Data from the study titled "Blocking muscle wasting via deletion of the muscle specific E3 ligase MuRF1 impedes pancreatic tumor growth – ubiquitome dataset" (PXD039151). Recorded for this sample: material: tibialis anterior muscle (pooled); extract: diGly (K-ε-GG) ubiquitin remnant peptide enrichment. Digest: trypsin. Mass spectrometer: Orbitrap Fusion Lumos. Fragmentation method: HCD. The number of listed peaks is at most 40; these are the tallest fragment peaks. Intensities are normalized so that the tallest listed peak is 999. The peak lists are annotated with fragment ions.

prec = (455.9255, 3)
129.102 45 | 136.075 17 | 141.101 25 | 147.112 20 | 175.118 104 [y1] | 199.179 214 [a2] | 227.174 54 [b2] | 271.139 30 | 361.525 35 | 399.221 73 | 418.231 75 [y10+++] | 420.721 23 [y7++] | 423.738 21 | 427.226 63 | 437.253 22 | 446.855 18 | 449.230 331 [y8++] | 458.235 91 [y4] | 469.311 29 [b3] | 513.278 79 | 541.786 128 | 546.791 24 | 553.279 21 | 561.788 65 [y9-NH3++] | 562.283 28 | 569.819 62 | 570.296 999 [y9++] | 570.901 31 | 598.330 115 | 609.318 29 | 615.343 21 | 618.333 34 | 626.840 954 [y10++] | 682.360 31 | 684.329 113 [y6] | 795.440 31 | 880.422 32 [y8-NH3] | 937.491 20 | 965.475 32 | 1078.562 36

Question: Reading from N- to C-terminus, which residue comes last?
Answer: The residue is arginine (R).

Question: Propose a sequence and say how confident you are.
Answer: ILK[GG]GRPEGPER
Posterior probability: 0.99